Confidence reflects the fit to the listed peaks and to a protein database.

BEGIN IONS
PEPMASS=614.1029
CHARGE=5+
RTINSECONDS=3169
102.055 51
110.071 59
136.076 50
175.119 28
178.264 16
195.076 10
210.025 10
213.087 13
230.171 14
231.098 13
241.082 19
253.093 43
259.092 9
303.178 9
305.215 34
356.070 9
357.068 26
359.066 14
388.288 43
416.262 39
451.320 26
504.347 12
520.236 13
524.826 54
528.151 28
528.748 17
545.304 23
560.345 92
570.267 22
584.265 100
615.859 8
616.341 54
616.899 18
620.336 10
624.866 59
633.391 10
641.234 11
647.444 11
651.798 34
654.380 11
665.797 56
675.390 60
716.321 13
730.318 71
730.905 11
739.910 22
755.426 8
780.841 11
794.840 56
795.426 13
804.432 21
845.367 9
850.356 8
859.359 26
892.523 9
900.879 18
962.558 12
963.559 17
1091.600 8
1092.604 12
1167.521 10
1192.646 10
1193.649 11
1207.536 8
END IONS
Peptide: HDC[+57.0215]DLLREQYEEETEAK[+304.2071]AELQR
ID confidence: near certain, 99%
PTMs: carbamidomethylation on C3 and a TMTpro tag on K17
Precursor error: +3.1 ppm
Explained intensity: 74%
Backbone bonds with an ion: 17 of 21
Protein match: Myosin-7 (Myh7, Q91Z83)
Residues: 1338-1359
Species: Mus musculus
Observed mass: 3065.478 Da
Residues the ladder does not order: H1-D2, C3-D4, L6-E8
Annotated peaks:
- 584.265: b9++
- 560.345: y7++
- 730.318: b11++
- 675.390: y9++
- 624.866: y8++
- 110.071: H immonium
- 665.797: b10++
- 794.840: b12++
- 616.341: y5+
- 524.826: y6++
- 102.055: E immonium
- 136.076: Y immonium
- 253.093: b2+
- 416.262: y3+
- 305.215: cleaved tag
- 528.151: b4+
- 175.119: y1+
- 859.359: b13++
- 545.304: y4+
- 739.910: y10++
- 804.432: y11++
- 241.082: internal EE-H2O
- 900.879: b14-H2O++
- 231.098: internal ET
- 213.087: internal ET-H2O
- 795.426: y11-H2O++
- 520.236: b8++
- 504.347: internal AK[+304.2071]
- 641.234: b5+
- 730.905: y10-H2O++
- 1167.521: b9+
- 633.391: internal EAK[+304.2071]
- 259.092: internal EE
- 303.178: y2+
- 850.356: b13-H2O++
- 615.859: y8-H2O++

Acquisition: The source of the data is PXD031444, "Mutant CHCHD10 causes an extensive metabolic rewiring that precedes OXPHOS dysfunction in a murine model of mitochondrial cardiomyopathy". The sample under study is from Mus musculus. Recorded for this sample: material: heart. Protease used: trypsin. MS instrument: Orbitrap Fusion Lumos | fragmentation: HCD.